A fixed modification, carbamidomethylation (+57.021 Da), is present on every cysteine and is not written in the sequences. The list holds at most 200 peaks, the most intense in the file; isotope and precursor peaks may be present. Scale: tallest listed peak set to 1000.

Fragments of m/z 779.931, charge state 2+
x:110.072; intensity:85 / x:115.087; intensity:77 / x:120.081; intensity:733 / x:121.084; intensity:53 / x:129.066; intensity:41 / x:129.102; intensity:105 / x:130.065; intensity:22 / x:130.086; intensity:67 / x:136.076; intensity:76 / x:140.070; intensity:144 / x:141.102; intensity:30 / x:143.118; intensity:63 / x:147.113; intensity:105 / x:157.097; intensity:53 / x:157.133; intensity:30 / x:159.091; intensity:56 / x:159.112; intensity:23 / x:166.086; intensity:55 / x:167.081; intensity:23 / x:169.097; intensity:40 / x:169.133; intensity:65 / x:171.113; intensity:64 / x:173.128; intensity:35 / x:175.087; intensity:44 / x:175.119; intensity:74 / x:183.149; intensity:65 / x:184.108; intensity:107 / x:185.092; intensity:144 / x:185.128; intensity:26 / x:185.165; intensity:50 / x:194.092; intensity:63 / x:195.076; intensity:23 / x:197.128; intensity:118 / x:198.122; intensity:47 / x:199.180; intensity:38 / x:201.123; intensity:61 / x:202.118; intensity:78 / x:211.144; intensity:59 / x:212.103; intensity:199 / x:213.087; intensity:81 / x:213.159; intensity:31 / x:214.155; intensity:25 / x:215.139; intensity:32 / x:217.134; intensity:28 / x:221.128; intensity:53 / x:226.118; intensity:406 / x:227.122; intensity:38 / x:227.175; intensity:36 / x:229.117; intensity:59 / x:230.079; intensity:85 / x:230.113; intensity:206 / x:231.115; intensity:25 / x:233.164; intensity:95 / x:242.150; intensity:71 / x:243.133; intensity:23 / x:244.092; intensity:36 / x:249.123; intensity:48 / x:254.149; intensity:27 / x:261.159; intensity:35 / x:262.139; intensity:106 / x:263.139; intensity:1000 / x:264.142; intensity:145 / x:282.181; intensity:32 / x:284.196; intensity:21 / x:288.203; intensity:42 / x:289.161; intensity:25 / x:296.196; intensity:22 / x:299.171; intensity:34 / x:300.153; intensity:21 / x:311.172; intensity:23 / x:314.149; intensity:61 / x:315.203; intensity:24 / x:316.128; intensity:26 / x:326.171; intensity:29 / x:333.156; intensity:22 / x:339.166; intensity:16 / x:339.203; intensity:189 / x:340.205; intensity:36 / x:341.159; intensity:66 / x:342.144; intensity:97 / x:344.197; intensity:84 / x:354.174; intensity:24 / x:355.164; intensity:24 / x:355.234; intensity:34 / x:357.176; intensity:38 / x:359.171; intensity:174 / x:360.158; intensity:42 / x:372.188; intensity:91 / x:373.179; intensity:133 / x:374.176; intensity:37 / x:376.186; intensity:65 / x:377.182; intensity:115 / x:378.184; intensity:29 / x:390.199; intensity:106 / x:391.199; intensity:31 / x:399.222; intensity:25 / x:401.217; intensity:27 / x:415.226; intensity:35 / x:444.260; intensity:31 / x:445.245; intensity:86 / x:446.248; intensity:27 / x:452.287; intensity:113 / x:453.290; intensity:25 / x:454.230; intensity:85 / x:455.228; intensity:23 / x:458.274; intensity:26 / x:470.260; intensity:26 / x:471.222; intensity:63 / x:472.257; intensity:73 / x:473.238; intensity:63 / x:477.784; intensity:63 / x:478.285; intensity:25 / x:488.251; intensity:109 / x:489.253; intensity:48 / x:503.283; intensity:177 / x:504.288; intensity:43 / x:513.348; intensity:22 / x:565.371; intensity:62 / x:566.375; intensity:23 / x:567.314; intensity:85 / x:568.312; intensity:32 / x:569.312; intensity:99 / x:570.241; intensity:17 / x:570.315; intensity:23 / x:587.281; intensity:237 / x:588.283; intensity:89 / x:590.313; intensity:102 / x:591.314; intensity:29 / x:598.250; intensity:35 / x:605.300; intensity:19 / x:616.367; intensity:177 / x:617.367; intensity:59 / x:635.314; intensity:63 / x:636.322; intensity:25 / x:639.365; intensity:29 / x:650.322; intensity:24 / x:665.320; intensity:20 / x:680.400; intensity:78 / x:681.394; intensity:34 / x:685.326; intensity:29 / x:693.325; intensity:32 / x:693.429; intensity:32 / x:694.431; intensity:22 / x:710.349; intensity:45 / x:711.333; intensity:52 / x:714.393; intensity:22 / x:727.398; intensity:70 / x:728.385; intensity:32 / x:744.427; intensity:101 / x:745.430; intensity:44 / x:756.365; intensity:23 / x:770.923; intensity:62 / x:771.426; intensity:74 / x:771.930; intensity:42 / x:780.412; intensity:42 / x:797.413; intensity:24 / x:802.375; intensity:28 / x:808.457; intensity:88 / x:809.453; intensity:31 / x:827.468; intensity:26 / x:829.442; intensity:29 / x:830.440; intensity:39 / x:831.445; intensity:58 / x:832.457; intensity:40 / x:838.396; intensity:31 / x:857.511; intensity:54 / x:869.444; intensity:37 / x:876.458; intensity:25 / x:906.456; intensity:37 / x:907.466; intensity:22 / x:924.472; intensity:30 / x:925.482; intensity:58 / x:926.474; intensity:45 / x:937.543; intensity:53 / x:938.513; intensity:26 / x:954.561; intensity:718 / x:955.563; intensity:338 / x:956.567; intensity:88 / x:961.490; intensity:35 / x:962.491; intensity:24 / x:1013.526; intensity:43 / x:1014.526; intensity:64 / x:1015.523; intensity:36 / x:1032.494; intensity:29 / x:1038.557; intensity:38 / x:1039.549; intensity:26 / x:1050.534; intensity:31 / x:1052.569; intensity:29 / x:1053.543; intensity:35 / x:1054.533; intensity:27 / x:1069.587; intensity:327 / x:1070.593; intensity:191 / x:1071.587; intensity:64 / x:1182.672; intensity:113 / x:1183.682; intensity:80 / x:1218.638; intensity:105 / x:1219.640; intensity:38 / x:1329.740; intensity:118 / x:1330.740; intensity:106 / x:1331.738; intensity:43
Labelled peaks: y1 +K at 147.113, y2 +D at 262.139, y3 +Q at 390.199, y4 +L at 503.283, y5 +L at 616.367, y6 +Q at 744.427, y7 +L at 857.511, y8 +P at 954.561, y8++ at 477.784, y9 +D at 1069.587, y10 +I at 1182.672, y11 +F at 1329.740, b2 +QT at 230.113, b3 +F at 377.182, y1-H2O at 129.102, y1-NH3 at 130.086, y3-H2O at 372.188, y6-NH3 at 727.398, y8-NH3 at 937.543, y9-NH3 at 1052.569, b2-H2O at 212.103, b2-NH3 at 213.087, b3-H2O at 359.171, b3-NH3 at 360.158, b4-H2O at 472.257, b4-NH3 at 473.238, b5-H2O at 587.281, b7-H2O at 797.413, b8-H2O at 925.482, b9-H2O at 1038.557, a2 at 202.118, parent-H2O++ at 770.923, internal-PL-CO at 183.149, internal-LL-CO at 199.180, internal-ID-CO at 201.123, internal-PL at 211.144, internal-LQ-CO at 214.155, internal-TF-CO at 221.128, internal-LL at 227.175, internal-ID at 229.117, internal-TF-H2O at 231.115, internal-FI-CO at 233.164, internal-LQ at 242.150, internal-QD at 244.092, internal-TF at 249.123, internal-FI at 261.159, internal-IDP at 326.171, internal-PLQ at 339.203, internal-LQL at 355.234, internal-LQD at 357.176, internal-FID at 376.186, internal-PLQL at 452.287, internal-DPLQ at 454.230, internal-LLQD at 470.260, internal-PLQLL at 565.371, internal-PLQLLQ at 693.429, imm F at 120.081, imm F isotope at 121.084, internal-PLQ isotope at 340.205, b3 isotope at 378.184, y3 isotope at 391.199, internal-PLQL isotope at 453.290, y8++ isotope at 478.285, y4 isotope at 504.288, internal-PLQLL isotope at 566.375, b5-H2O isotope at 588.283, y5 isotope at 617.367, internal-PLQLLQ isotope at 694.431, y6 isotope at 745.430, parent-H2O++ isotope at 771.426, parent-H2O++ 2nd isotope at 771.930, y8 isotope at 955.563, y8 2nd isotope at 956.567, y9 isotope at 1070.593, y9 2nd isotope at 1071.587, y10 isotope at 1183.682, y11 isotope at 1330.740, y11 2nd isotope at 1331.738
Best match: QTFIDPLQLLQDK (0.99)
Molecular formula: C71H115N17O22
Calculated monoisotopic mass: 1557.8403 Da
Matched intensity: 52%
Bond coverage: 11 of 12

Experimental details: Material from Mus musculus was analysed. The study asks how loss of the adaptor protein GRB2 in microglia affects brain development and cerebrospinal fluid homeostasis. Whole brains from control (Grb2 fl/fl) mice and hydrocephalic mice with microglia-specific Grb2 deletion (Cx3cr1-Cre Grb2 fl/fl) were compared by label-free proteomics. Sample details: material: whole brain; genotype: microglia-specific Grb2 knockout (Cx3cr1-Cre Grb2 fl/fl); health: hydrocephalus. The digestion used trypsin. Instrument: Q Exactive Plus, HCD.